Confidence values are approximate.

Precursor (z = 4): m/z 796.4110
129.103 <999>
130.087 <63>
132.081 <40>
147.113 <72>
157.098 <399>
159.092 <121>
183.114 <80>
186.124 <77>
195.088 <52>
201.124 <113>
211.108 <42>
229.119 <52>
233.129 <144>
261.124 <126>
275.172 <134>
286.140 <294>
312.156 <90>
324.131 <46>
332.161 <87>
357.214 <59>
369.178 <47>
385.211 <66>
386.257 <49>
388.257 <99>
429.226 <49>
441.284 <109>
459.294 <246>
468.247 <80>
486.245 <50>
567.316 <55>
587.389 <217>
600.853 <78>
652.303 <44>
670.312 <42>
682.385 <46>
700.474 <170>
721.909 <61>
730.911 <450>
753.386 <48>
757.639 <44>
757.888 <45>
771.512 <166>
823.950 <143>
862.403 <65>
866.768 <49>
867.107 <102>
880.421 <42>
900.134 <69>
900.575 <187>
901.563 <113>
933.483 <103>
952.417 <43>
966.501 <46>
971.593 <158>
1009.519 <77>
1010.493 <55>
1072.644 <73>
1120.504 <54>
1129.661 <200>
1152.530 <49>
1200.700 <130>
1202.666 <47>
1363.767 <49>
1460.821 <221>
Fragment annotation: 147.11 [y1] | 275.17 [y3] | 388.26 [y4] | 459.29 [y5] | 587.39 [y6] | 700.47 [y7] | 771.51 [y8] | 386.26 [y8²⁺] | 971.59 [y10] | 1072.64 [y11] | 1129.66 [y12] | 1200.70 [y13] | 600.85 [y13²⁺] | 1363.77 [y14] | 682.39 [y14²⁺] | 1460.82 [y15] | 730.91 [y15²⁺] | 823.95 [y16²⁺] | 866.77 [y25³⁺] | 933.48 [y27³⁺] | 966.50 [y28³⁺] | 157.10 [b2] | 286.14 [b3] | 385.21 [b4] | 130.09 [y1-NH3] | 201.12 [y2-NH3] | 721.91 [y15-H2O²⁺] | 468.25 [b5-H2O] | 567.32 [b6-H2O] | 129.10 [a2] | 357.21 [a4] | 186.12 [int GK] | 195.09 [int GH] | 211.11 [int VE-H2O] | 229.12 [int VE] | 233.13 [int PY-CO] | 261.12 [int PY] | 324.13 [int GHE] | 332.16 [int PYA] | 429.23 [int GGKW] | 159.09 [Imm-W] | 867.11 [y25³⁺ M+1]
Best hit: GVEVTVGHEQEEGGKWPYAGTAEAIKALGAK
Posterior probability: 99%
Modified residues: none; Elemental formula: C141H220N38O46; Error: +3.3 ppm; Intensity explained: 81%; Backbone bonds with an ion: 18 of 30; Observed mass: 3181.615 Da

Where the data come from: Sample from Homo sapiens. The proteins were cleaved with trypsin. Fragmentation: HCD.